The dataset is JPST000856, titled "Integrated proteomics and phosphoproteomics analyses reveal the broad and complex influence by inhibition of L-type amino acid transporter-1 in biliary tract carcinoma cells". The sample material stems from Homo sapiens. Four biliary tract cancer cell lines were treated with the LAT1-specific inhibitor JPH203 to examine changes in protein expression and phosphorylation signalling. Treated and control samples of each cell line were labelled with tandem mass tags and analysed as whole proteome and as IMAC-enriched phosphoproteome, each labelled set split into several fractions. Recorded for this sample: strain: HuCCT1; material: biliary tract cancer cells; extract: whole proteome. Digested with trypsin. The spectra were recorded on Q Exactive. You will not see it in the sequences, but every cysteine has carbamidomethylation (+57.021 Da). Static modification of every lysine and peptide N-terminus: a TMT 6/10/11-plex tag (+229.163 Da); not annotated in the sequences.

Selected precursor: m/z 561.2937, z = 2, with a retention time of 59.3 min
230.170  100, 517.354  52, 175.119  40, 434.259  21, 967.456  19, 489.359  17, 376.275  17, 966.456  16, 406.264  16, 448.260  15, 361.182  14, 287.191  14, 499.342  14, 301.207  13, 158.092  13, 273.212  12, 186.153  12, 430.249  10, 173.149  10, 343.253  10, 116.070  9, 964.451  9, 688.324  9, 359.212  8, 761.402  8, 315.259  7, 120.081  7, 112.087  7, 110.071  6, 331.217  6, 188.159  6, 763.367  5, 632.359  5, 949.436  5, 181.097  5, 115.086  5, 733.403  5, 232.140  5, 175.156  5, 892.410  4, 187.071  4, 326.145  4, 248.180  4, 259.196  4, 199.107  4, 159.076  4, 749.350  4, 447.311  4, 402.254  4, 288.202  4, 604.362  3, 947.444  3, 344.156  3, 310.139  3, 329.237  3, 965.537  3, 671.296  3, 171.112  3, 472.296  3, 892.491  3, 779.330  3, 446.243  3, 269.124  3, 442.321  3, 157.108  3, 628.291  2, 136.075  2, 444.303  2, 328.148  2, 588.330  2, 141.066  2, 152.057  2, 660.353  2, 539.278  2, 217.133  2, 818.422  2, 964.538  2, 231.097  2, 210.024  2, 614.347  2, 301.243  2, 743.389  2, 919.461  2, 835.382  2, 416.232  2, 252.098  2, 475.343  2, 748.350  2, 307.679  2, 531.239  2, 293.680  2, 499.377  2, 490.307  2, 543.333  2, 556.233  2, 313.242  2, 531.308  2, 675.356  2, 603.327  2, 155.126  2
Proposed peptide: GFPTEGER (secure, 99%)
Modified residues: only the fixed ones; Formula: C46[13C]4H77N12[15N]O16; Calculated mass: 1120.5716 Da; Mass error: +1.1 ppm; Intensity explained: 40%; Protein match: rRNA methyltransferase 1, mitochondrial (MRM1, Q6IN84); Location: 309-316; Organism: Homo sapiens; Residues the ladder does not order: none
Fragment ions: 112.087 [imm(R-NH3)], 120.081 [imm(F)], 157.108 [y(1)-H2O], 158.092 [y(1)-NH3], 175.119 [y(1)], 230.170 [intact tag], 259.196 [a(1)], 287.191 [b(1)], 310.139 [PTE-H2O internal], 328.148 [PTE internal], 344.156 [y(3)-NH3], 361.182 [y(3)], 406.264 [a(2)], 434.259 [b(2)], 531.308 [b(3)], 604.362 [a(4)], 614.347 [b(4)-H2O], 632.359 [b(4)], 671.296 [y(6)-NH3], 688.324 [y(6)], 733.403 [a(5)], 743.389 [b(5)-H2O], 761.402 [b(5)], 818.422 [b(6)]